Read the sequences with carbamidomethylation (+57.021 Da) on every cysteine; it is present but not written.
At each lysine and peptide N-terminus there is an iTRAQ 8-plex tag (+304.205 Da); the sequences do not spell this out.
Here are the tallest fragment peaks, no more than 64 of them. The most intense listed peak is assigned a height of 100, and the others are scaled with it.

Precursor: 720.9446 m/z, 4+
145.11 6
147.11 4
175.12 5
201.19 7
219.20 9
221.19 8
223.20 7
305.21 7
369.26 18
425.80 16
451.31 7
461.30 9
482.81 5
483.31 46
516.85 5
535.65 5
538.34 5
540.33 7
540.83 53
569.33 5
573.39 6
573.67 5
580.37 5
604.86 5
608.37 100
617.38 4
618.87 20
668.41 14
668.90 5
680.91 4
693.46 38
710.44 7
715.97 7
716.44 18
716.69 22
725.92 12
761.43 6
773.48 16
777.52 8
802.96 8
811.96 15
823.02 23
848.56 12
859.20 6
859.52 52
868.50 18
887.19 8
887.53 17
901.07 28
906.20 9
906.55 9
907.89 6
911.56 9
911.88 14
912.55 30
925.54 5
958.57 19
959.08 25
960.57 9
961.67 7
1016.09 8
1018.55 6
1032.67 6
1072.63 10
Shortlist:
- KLDDGVVDATLLAIAGLKR - 0.99
Mods: only the fixed ones
Formula: C108[13C]21H226N33[15N]3O36
Calculated mass: 2879.7576 Da
Matched intensity: 52%
Backbone bonds with an ion: 15 of 18
Protein match: Porphobilinogen deaminase, chloroplastic (PTTT1_LOCUS54484, A0A8J9TGU4)
Protein positions: 167-185
Measured neutral mass: 2879.749 Da
Order not fixed by the main ion series: G5-V6, G16-K18
Marked peaks:
175.12: y1+
305.21: tag ion
369.26: b1++
425.80: b2++
483.31: b3++
516.85: y7++
540.83: b4++
573.39: y8++
618.87: b6++
668.41: b7++
715.97: y11++
716.44: precursor-H2O++++
716.69: precursor-NH3++++
725.92: b8++
761.43: b9++
773.48: y12++
777.52: y4+
802.96: b10-H2O++
811.96: b10++
823.02: y13++
848.56: y5+
868.50: b11++
901.07: y15++
958.57: y16++
959.08: y16++ isotope
960.57: b13++
1016.09: y17++
1032.67: y7+
1072.63: y18++

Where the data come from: Species: Phaeodactylum tricornutum. Sample conditions: material: cells. Peptides were generated by digestion with trypsin. The experiment used LTQ Orbitrap Velos as its mass spectrometer.